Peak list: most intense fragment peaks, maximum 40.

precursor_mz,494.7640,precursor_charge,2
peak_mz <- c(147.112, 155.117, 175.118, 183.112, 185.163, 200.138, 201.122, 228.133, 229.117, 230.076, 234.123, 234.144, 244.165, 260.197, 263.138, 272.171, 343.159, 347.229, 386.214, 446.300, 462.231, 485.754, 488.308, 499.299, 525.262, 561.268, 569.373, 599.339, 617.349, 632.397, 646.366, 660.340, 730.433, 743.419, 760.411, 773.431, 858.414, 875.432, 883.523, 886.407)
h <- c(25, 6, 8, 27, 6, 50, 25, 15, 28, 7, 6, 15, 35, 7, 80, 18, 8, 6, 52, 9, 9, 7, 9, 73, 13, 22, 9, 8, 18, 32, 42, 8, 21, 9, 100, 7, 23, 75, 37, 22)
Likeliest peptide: LDNFINRP - 99%
Mass error: -0.3 ppm
Matched intensity: 53%
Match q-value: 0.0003
Protein's organism: Escherichia coli
Neutral mass: 987.513 Da
Specificity: one end was not made by the enzyme
Order not fixed by the main ion series: R7-P8
Fragment annotation: int IN-CO 200.138, a2 201.122, int IN 228.133, b2 229.117, int DN 230.076, y2 272.171, b3 343.159, y3 386.214, parent-H2O^2 485.754, y4 499.299, y5 646.366, y6 760.411, y7-NH3 858.414, y7 875.432

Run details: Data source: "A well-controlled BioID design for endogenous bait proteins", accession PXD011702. Sample origin: Homo sapiens. Protease for the digest: trypsin. MS instrument: Q Exactive. Fragment peaks have been charge-reduced to 1+ wherever their charge could be determined.